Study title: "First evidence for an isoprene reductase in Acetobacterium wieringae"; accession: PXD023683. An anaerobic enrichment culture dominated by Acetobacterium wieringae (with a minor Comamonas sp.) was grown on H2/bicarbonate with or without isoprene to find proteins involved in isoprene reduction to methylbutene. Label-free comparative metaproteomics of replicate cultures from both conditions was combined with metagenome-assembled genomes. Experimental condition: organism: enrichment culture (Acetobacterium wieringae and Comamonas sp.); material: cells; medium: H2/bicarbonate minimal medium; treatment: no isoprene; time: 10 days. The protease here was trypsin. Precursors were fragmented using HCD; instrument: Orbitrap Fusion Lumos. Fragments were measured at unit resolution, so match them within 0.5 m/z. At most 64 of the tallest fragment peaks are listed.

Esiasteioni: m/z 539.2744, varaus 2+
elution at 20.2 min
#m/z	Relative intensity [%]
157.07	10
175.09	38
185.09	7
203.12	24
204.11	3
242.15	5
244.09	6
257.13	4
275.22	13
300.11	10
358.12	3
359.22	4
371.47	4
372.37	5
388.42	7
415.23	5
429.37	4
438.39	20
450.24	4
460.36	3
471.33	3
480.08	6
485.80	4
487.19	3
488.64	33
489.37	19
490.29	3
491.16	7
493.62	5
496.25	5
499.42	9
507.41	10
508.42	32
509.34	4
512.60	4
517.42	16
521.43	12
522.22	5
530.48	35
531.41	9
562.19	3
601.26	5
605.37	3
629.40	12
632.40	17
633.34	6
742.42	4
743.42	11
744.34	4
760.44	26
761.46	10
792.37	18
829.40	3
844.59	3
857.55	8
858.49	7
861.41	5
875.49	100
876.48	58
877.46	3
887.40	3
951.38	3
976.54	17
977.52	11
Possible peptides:
  TTDQDELKK (prob. 99%)
PTMs: none
Formula: C44H76N12O19
Theoretical neutral mass: 1076.5350 Da
Matched intensity: 65%
Backbone bonds with an ion: 7 of 8
Observed mass: 1076.534 Da
Assigned peaks:
m/z 875.49: y7
m/z 876.48: y7 M+1
m/z 175.09: a2
m/z 530.48: p-H2O 2+
m/z 488.64: y8 2+
m/z 760.44: y6
m/z 203.12: b2
m/z 438.39: y7 2+
m/z 976.54: y8
m/z 632.40: y5
m/z 517.42: y4
m/z 275.22: y2
m/z 977.52: y8 M+1
m/z 743.42: y6-NH3
m/z 761.46: y6 M+1
m/z 300.11: b3-H2O
m/z 499.42: y4-H2O
m/z 857.55: y7-H2O
m/z 388.42: y3
m/z 185.09: b2-H2O
m/z 633.34: y5 M+1
m/z 742.42: y6-H2O
m/z 257.13: y2-H2O
m/z 744.34: y6-NH3 M+1